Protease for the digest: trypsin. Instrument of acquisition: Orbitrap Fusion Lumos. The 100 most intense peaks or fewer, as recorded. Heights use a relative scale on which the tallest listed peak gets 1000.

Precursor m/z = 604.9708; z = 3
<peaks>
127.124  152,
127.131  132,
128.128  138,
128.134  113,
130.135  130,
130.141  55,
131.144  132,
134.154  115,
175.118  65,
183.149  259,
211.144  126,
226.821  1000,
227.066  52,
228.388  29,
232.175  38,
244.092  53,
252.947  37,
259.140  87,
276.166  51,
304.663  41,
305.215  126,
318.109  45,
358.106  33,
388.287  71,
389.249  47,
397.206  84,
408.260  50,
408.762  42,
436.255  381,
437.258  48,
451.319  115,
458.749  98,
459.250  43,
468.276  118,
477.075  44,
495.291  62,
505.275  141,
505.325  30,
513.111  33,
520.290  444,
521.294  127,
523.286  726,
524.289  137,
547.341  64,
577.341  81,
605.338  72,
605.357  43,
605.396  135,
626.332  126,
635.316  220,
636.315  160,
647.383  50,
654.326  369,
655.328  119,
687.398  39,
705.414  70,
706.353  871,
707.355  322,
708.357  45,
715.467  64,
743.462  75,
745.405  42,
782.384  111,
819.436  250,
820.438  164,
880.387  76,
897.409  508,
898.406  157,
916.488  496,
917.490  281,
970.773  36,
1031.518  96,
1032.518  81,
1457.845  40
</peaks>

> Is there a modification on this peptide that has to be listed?
Yes, list a TMTpro tag on the N-terminus.

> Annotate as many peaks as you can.
175.118 y1 +R | 276.166 y2 +T | 389.249 y3 +L | 520.290 y4 +M | 635.316 y5 +D | 706.353 y6 +A | 819.436 y7 +I | 916.488 y8 +P | 458.749 y8(2+) | 1031.518 y9 +D | 436.255 b1 +[TMTpro]-M | 523.286 b2 +S | 654.326 b3 +M | 782.384 b4 +Q | 897.409 b5 +D | 259.140 y2-NH3 | 505.275 b2-H2O | 880.387 b5-NH3 | 408.260 a1 | 495.291 a2 | 626.332 a3 | 183.149 int. PI-CO | 211.144 int. PI | 244.092 int. QD | 318.109 int. ADM | 397.206 int. DPIA | 305.215 intact tag | 127.124 tag reporter | 127.131 tag reporter | 128.128 tag reporter | 128.134 tag reporter | 130.135 tag reporter | 130.141 tag reporter | 131.144 tag reporter | 134.154 tag reporter | 437.258 b1 13C | 459.250 y8(2+) 13C | 521.294 y4 13C | 524.289 b2 13C | 636.315 y5 13C | 655.328 b3 13C | 707.355 y6 13C | 708.357 y6 13C2 | 820.438 y7 13C | 898.406 b5 13C | 917.490 y8 13C | 1032.518 y9 13C

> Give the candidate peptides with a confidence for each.
[TMTpro]-MSMQDPIADMLTR
Assignment confidence: 0.99

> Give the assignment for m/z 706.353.
The ion y6 accounts for m/z 706.353: the last 6 residues (ADMLTR), charge 1+.

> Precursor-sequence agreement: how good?
We calculate m/z 604.9708, so the error is +0.1 ppm.